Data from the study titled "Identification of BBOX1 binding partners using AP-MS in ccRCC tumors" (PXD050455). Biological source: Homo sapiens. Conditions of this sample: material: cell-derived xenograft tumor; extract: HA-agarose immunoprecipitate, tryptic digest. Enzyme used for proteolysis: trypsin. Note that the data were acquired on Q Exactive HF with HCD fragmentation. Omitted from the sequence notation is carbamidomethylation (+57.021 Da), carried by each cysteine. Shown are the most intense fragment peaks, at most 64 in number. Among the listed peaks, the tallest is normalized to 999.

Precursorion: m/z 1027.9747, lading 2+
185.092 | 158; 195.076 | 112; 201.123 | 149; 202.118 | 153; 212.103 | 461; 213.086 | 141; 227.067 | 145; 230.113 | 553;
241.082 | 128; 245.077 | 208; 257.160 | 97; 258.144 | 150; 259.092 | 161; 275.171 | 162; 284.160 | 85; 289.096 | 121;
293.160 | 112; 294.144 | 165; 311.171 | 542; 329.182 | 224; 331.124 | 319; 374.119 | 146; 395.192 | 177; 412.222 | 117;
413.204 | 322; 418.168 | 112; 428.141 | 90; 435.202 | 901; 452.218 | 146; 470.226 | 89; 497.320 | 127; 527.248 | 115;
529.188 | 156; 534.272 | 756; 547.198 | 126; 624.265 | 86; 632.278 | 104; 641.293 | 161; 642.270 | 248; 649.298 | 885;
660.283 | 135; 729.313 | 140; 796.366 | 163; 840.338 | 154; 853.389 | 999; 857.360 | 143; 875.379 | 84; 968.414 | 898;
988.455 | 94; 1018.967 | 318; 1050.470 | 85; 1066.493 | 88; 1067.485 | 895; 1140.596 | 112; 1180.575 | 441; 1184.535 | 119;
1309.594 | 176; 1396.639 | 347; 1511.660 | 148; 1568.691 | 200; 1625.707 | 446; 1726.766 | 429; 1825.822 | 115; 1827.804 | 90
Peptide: QTVTGGDSEIVDGFN(deam)VCQK
Estimated confidence: 0.99
Molecular formula: C85H135N23O34S; Theoretical neutral mass: 2053.9263 Da; Error: +4.2 ppm; Explained intensity: 81%; Bonds covered: 16 of 18; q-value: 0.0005; Species: Homo sapiens
Assigned peaks:
185.092 | 158 unassigned; 195.076 | 112 unassigned; 201.123 | 149 internal TV; 202.118 | 153 a2; 212.103 | 461 b2-18; 213.086 | 141 b2-17; 227.067 | 145 unassigned; 230.113 | 553 b2;
241.082 | 128 unassigned; 245.077 | 208 unassigned; 257.160 | 97 y2-18; 258.144 | 150 y2-17; 259.092 | 161 unassigned; 275.171 | 162 y2; 284.160 | 85 unassigned; 289.096 | 121 internal CQ;
293.160 | 112 unassigned; 294.144 | 165 unassigned; 311.171 | 542 b3-18; 329.182 | 224 b3; 331.124 | 319 internal TGGD; 374.119 | 146 unassigned; 395.192 | 177 unassigned; 412.222 | 117 b4-18;
413.204 | 322 b4-17; 418.168 | 112 unassigned; 428.141 | 90 unassigned; 435.202 | 901 y3; 452.218 | 146 unassigned; 470.226 | 89 b5-17; 497.320 | 127 unassigned; 527.248 | 115 b6-17;
529.188 | 156 unassigned; 534.272 | 756 y4; 547.198 | 126 unassigned; 624.265 | 86 unassigned; 632.278 | 104 y5-17; 641.293 | 161 b7-18; 642.270 | 248 b7-17; 649.298 | 885 y5;
660.283 | 135 unassigned; 729.313 | 140 b8-17; 796.366 | 163 y6; 840.338 | 154 unassigned; 853.389 | 999 y7; 857.360 | 143 b9-18; 875.379 | 84 b9; 968.414 | 898 y8;
988.455 | 94 b10; 1018.967 | 318 parent-18^2; 1050.470 | 85 y9-17; 1066.493 | 88 unassigned; 1067.485 | 895 y9; 1140.596 | 112 unassigned; 1180.575 | 441 y10; 1184.535 | 119 b12-18;
1309.594 | 176 y11; 1396.639 | 347 y12; 1511.660 | 148 y13; 1568.691 | 200 y14; 1625.707 | 446 y15; 1726.766 | 429 y16; 1825.822 | 115 y17; 1827.804 | 90 unassigned